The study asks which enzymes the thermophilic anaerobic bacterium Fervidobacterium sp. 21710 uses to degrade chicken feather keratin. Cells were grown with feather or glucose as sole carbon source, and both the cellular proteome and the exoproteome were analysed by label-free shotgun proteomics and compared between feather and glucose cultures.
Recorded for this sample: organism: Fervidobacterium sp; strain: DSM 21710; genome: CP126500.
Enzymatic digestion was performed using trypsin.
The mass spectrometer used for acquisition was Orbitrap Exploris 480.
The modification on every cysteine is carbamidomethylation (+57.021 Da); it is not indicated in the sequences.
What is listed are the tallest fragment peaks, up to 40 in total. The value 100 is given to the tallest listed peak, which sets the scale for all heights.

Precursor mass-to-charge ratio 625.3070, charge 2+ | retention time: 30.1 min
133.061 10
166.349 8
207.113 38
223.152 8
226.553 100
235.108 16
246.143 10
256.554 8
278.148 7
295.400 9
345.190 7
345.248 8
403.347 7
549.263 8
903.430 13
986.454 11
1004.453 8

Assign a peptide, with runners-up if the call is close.
SFAKDPQETIN (confidence 99%)

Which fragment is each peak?
133.061 -> y1 +N | 246.143 -> y2 +I | 235.108 -> b2 +SF | 549.263 -> b5 +AKD | 903.430 -> b8 +PQE | 1004.453 -> b9 +T | 986.454 -> b9-H2O | 207.113 -> a2 | 278.148 -> a3

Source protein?
pullulanase (pulA, Q9XDB5, Fervidobacterium pennivorans), residues 643 to 653.

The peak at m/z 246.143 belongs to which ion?
The peak at m/z 246.143 is assigned to y2, which represents the last 2 residues (IN), charge 1+.

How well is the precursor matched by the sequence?
The deviation from the calculated m/z of 625.3066 is +0.7 ppm.

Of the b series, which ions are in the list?
b2, b5, b8 and b9.